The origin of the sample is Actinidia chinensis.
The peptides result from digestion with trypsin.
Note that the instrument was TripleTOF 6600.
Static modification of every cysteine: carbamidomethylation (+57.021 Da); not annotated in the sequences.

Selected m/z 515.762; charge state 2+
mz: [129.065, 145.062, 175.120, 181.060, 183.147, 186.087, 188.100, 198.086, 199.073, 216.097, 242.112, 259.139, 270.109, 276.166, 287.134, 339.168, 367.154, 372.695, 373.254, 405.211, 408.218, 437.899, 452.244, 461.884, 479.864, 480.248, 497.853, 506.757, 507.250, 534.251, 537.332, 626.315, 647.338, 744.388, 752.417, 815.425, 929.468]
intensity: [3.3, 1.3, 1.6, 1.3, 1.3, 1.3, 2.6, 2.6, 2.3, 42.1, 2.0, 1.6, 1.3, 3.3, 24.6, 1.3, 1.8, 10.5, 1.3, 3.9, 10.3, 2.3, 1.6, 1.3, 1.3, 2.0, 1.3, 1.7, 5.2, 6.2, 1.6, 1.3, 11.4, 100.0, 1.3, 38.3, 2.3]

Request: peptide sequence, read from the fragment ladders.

Precursor m/z = 515.762, charge = 2+, neutral mass = 1029.509 Da.

Beginning at water plus a proton (19.018), read the y ions from the C-terminus:
y1 175.120: +156.102 = R
y2 276.166: +101.046 = T
y3 405.211: +129.045 = E
y4 534.251: +129.040 = E
y5 647.338: +113.087 = L/I
y6 744.388: +97.050 = P
y7 815.425: +71.037 = A
y8 929.468: +114.043 = N
Gap from the last y ion to MH+: 101.05 = T

Reading from the N-terminal end, the b series starts at a proton (1.007):
b2 216.097: +215.090 = a gap that could be N + T, or Q + S
b3 287.134: +71.037 = A
b? 626.315: +339.181 = an unread stretch
Last b -> MH+ - H2O (whole peptide): 386.19 = an unread stretch

Calculated mass 1029.509 Da; matched peptide TNAPLEETR. The steps do not tell L from I, so the letters chosen there are not shown by the ladders.

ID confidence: 99%
Assignments: 744.388: y6, 216.097: b2, 815.425: y7, 287.134: b3, 647.338: y5, 372.695: y6++, 408.218: y7++, 534.251: y4, 507.250: parent-NH3++, 405.211: y3, 276.166: y2, 188.100: a2, 198.086: b2-H2O, 199.073: b2-NH3, 929.468: y8, 480.248: b5-NH3, 506.757: parent-H2O++, 175.120: y1, 259.139: a3, 186.087: int NA, 270.109: b3-NH3, 626.315: b6